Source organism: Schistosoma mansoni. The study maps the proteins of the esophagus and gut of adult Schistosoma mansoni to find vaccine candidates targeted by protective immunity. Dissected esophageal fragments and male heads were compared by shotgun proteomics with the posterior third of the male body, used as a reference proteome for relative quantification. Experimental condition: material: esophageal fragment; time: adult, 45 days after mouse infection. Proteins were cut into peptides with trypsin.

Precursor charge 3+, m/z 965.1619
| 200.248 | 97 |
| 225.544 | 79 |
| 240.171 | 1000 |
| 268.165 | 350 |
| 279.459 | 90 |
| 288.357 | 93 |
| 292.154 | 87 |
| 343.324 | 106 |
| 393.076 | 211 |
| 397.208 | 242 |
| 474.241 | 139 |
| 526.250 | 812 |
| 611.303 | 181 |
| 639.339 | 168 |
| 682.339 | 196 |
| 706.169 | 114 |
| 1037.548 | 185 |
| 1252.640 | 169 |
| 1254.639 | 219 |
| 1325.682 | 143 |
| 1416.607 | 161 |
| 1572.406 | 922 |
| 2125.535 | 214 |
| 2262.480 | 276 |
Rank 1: (cam)-PIEELFVQSIDELASQIELAHQNGR [0.40]
Observed mass: 2892.464 Da
Peak annotations: {"y(4)": 474.241, "y(5) +H": 611.303, "y(6) +A": 682.339, "y(9) +IEL": 1037.548, "y(11) +SQ": 1252.640, "b(2) +(cam)-PI": 268.165, "b(3) +E": 397.208, "b(4) +E": 526.250, "b(5) +L": 639.339, "a(2)": 240.171}